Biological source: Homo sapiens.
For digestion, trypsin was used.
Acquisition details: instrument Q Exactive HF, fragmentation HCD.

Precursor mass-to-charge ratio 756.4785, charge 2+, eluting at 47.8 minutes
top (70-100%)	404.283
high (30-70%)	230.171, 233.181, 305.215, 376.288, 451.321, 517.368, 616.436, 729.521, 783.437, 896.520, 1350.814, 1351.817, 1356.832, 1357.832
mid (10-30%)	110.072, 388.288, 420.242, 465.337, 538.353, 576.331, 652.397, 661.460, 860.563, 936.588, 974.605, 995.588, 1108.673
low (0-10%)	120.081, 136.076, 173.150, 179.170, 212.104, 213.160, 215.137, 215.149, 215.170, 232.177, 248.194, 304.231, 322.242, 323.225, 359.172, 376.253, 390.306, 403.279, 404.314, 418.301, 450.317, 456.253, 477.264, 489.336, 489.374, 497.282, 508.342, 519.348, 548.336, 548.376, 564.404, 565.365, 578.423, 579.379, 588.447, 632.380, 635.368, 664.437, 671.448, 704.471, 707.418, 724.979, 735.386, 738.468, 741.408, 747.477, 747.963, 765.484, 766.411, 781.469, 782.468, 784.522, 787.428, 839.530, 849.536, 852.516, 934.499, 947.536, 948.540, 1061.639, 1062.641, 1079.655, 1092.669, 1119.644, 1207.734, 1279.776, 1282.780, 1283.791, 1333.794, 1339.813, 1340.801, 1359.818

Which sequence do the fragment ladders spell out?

Since the precursor at m/z 756.4785 has charge 2+, its neutral mass is 1510.942 Da.

For the y series, read from the C-terminus and start from water plus a proton (19.018):
y1 451.321: +432.303 = K(+304.21)
y2 538.353: +87.032 = S
y3 652.397: +114.044 = N
y4 783.437: +131.040 = M
y5 896.520: +113.083 = L/I
y6 995.588: +99.068 = V
y7 1108.673: +113.085 = L/I
From the final y ion to the whole peptide (MH+): 403.28 = V with the terminal +304.21

We read the b series from the N-terminus, starting from a proton (1.007):
b1 404.283: +403.276 = V with the terminal +304.21
b2 517.368: +113.085 = L/I
b3 616.436: +99.068 = V
b4 729.521: +113.085 = L/I
b5 860.563: +131.042 = M
b6 974.605: +114.042 = N
b7 1061.639: +87.034 = S
Final b -> MH+ less water: 432.30 = K(+304.21)

The matched peptide is (+304.21)-VLVLMNSK(+304.21), calculated mass 1510.940 Da. The mass differences alone cannot distinguish L from I.

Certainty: confident
Peak identities: 213.160 int(LV), 305.215 cleaved tag, 376.288 a1, 404.283 b1, 451.321 y1, 489.374 a2, 517.368 b2, 538.353 y2, 588.447 a3, 616.436 b3, 635.368 y3-NH3, 652.397 y3, 729.521 b4, 747.477 parent-H2O++, 747.963 parent-NH3++, 766.411 y4-NH3, 783.437 y4, 860.563 b5, 896.520 y5, 974.605 b6, 995.588 y6, 1061.639 b7, 1062.641 b7 isotope, 1108.673 y7